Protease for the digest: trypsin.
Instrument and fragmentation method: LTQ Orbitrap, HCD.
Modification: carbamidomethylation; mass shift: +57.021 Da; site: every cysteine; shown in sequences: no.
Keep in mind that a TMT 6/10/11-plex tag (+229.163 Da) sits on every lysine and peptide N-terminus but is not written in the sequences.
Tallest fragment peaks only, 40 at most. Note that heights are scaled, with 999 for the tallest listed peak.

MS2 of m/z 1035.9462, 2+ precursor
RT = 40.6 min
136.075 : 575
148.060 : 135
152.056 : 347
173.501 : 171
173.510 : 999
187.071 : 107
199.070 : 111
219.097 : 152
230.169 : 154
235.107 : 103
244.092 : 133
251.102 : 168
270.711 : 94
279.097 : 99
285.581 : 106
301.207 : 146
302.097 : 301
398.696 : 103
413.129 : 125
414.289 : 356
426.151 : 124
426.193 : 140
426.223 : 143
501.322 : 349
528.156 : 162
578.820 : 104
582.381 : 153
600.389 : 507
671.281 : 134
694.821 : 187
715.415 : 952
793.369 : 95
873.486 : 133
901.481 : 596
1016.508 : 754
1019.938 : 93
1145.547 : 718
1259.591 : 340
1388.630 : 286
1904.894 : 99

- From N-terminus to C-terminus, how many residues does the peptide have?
  The peptide has 17 residues.

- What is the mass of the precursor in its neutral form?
  Neutral mass: 2069.878 Da; formula: (m/z − 1.00728) × 2.

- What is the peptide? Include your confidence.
  * ALSVDGEDENEGEDYAE (confidence 99%)

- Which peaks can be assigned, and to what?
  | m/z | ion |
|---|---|
| 148.060 | y1 |
| 219.097 | y2 |
| 301.207 | b1 |
| 414.289 | b2 |
| 501.322 | b3 |
| 600.389 | b4 |
| 715.415 | b5 |
| 901.481 | b7 |
| 1016.508 | b8 |
| 1145.547 | b9 |
| 1259.591 | b10 |
| 1388.630 | b11 |
| 582.381 | b4-H2O |
| 873.486 | a7 |
| 187.071 | internal-GE |
| 235.107 | internal-YA |
| 244.092 | internal-EN |
| 251.102 | internal-DY-CO |
| 279.097 | internal-DY |
| 302.097 | internal-DGE |
| 136.075 | Y immonium |
| 230.169 | intact tag |

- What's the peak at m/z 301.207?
  m/z: 301.207 | Ion: b1 | Description: the first residue (A), charge 1+

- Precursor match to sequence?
  Against the calculated m/z of 1035.9449, the error is +1.3 ppm.

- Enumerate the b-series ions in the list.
  b1, b2, b3, b4, b5, b7, b8, b9, b10 and b11.